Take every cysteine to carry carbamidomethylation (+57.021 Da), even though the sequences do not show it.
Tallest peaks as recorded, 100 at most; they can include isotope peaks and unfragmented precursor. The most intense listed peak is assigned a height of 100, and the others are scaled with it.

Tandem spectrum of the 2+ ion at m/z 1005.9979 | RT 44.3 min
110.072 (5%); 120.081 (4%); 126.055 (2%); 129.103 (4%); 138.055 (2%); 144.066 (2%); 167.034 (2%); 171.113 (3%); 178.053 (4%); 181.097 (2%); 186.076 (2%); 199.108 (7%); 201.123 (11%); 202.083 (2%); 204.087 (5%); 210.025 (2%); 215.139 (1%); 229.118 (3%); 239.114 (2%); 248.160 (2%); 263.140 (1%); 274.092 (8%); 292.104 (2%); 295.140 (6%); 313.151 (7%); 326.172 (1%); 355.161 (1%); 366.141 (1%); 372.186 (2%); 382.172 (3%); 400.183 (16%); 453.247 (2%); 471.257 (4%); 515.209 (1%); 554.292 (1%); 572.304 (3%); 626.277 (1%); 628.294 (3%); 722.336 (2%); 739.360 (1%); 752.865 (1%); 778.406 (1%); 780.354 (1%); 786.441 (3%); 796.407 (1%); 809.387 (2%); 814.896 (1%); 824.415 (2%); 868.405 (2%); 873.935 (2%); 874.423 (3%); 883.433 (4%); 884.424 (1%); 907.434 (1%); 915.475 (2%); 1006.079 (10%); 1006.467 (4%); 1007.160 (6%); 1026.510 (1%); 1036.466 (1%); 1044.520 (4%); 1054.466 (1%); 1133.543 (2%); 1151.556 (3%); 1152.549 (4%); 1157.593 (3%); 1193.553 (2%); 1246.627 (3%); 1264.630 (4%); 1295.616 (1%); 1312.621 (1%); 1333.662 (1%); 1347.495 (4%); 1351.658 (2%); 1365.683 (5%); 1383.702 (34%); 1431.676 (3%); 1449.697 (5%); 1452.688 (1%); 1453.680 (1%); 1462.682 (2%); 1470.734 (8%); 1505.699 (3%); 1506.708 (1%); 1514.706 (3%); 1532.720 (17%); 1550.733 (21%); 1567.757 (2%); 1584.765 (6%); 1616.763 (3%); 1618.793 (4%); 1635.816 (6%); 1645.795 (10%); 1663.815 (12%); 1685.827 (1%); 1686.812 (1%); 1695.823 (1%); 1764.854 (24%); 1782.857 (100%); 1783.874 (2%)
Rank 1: DIPTNSPELEETLTHTIT, 99%
Modifications: none
Monoisotopic mass: 2009.9793 Da
Explained intensity: 36%
Backbone bonds with an ion: 11 of 17
Protein's organism: Homo sapiens
Measured neutral mass: 2009.981 Da
Explained peaks: immonium H = 110.072, internal PT-28 = 171.113, internal PT-18 = 181.097, internal PT = 199.108, a2 = 201.123, internal NS = 202.083, y2-18 = 215.139, b2 = 229.118, internal TH = 239.114, internal PTN-18 = 295.140, internal PTN = 313.151, b3 = 326.172, internal PTNS = 400.183, y4-18 = 453.247, y4 = 471.257, y5-18 = 554.292, y5 = 572.304, internal PTNSPE = 626.277, b6 = 628.294, y7 = 786.441, y16-17^2+ = 883.433, y8 = 915.475, y9-18 = 1026.510, y9 = 1044.520, y10 = 1157.593, y12-18 = 1365.683, y12 = 1383.702, y13 = 1470.734, y14-17 = 1567.757, y14 = 1584.765, y15 = 1685.827, y16-18 = 1764.854

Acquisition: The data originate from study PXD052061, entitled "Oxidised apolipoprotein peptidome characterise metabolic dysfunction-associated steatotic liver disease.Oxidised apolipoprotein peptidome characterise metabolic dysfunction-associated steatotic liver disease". Origin (species): Homo sapiens. Serum from patients with biopsy-confirmed metabolic dysfunction-associated steatotic liver disease (MASLD) and matched healthy controls was profiled by untargeted low molecular weight proteomics and peptidomics. The goal was to find circulating peptides, especially oxidised apolipoprotein fragments, that distinguish MASLD from controls and relate to disease stage and metabolic features. Sample conditions: material: serum. Digestion: none; peptides measured without protease treatment. The instrument in this experiment was Q Exactive.